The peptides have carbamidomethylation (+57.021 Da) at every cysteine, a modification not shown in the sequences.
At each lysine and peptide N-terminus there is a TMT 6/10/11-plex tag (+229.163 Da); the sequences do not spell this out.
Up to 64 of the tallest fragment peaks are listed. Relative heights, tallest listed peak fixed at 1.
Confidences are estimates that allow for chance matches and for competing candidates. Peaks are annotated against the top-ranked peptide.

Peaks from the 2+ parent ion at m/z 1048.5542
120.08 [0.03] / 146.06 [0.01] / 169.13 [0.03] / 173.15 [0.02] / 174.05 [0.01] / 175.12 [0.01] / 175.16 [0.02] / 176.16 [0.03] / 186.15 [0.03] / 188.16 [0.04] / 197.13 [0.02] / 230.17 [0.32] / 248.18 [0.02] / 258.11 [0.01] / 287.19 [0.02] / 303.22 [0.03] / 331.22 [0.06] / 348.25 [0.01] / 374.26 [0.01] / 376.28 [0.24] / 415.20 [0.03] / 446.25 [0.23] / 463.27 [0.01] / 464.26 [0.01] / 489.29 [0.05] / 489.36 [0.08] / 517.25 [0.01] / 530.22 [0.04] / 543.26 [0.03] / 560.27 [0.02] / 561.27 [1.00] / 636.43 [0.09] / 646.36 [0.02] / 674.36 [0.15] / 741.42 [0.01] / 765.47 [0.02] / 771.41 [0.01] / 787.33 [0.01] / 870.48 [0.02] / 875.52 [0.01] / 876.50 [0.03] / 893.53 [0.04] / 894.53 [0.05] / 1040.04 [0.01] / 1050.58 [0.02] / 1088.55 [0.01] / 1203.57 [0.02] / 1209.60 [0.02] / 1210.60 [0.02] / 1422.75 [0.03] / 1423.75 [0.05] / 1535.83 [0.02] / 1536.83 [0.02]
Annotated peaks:
imm. F	120.08
internal PV-CO	169.13
internal PV	197.13
tag ion	230.17
internal QE	258.11
a1	303.22
b1	331.22
y1	376.28
internal PVW(diox)	415.20
b2	446.25
y2	489.36
internal PVW(diox)D	530.22
b3-H2O	543.26
b3	561.27
y3	636.43
a4	646.36
b4	674.36
y4	765.47
b5	771.41
internal PVW(diox)DQE	787.33
b6	870.48
y5-H2O	875.52
y5-NH3	876.50
y5	893.53
y5 M+1	894.53
precursor-NH3^2+	1040.04
b7	1088.55
b8	1203.57
y7-NH3	1209.60
y7-NH3 M+1	1210.60
y9	1422.75
y9 M+1	1423.75
y10	1535.83
y10 M+1	1536.83
Interpretation: TDDIPVW(diox)DQEFLK 90%
PTMs: dioxidation on W7
Chemical formula: C90[13C]8H148N18[15N]2O30
Precursor mass error: +2.8 ppm
Matched intensity: 88%
From protein: S-phase kinase-associated protein 1 (Skp1, Q9WTX5)
Position in protein: 82-94
Order not shown by the fragments: none

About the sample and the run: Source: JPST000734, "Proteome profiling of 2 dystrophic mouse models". The origin of the sample is Mus musculus. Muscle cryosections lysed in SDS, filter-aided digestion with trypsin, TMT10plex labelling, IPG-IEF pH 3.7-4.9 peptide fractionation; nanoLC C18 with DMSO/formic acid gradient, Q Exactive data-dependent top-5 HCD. Sample details: strain: C57BL/6 background; material: tibialis anterior muscle; health: mixed: healthy and Duchenne muscular dystrophy models; time: 80 weeks of age; multiplexed genotypes: wild type, mdx, mdx52 (3 mice each); fraction: IEF fraction 07. Cleavage enzyme: trypsin. Acquisition: HCD on Q Exactive.